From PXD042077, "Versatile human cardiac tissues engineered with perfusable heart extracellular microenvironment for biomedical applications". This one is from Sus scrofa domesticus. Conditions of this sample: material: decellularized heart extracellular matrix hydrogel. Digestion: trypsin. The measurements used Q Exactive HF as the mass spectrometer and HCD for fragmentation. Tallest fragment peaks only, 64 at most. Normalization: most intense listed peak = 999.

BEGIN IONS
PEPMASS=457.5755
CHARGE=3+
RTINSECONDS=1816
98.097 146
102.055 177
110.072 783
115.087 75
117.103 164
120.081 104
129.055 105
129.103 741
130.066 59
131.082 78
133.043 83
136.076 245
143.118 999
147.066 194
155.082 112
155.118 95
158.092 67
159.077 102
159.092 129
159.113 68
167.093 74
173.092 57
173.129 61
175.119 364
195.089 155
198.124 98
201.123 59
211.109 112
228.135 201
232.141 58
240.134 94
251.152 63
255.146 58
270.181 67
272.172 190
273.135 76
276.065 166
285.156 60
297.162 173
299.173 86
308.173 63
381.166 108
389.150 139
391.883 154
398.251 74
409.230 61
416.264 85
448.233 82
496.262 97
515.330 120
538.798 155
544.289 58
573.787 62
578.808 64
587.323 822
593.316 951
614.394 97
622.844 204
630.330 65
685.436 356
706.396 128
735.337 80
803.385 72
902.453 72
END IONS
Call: LNWGH(+57.02)IPSHPR (confidence 40%); or (+57.02)-LNWGHIPSHPR (confidence 25%)
Positional isomers that this scan does not fully resolve.
Precursor neutral mass: 1369.705 Da
Matched peaks (best match): y1 +R (175.119) | y2 +P (272.172) | y3 +H (409.230) | y4 +S (496.262) | y5 +P (593.316) | y5++ (297.162) | y6 +I (706.396) | b2 +LN (228.135) | y1-NH3 (158.092) | y2-NH3 (255.146) | b2-NH3 (211.109) | immonium H (110.072) | immonium W (159.092)